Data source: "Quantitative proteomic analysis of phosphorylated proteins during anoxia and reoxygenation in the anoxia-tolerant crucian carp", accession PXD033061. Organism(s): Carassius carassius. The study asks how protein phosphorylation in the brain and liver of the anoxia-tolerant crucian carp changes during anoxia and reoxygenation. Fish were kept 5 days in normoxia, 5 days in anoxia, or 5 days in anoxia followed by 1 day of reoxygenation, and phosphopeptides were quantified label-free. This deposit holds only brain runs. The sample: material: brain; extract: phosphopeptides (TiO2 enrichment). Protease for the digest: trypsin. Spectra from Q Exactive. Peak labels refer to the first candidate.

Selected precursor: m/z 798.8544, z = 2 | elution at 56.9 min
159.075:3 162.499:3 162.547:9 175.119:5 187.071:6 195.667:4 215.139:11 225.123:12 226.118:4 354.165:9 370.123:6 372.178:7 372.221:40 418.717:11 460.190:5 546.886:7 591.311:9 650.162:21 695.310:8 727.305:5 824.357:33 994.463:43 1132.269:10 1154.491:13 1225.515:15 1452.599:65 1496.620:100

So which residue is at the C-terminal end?
Lysine [K].

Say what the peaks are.
372.22 y3 +PQK, 695.31 y5 +C[+57.0215]Y, 824.36 y6 +E, 994.46 y8 +GI, 1154.49 y9 +C[+57.0215], 1225.52 y10 +A, 372.18 b3 +ELE, 225.12 b2-H2O, 354.17 b3-H2O, 215.14 a2, 226.12 internal PQ

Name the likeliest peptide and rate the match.
#1 ELEAC[+57.0215]GIEC[+57.0215]YPQK: 99%

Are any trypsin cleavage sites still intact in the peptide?
Zero.

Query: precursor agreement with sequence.
Calculated m/z: 798.8553; error: -1.1 ppm.

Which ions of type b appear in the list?
b3.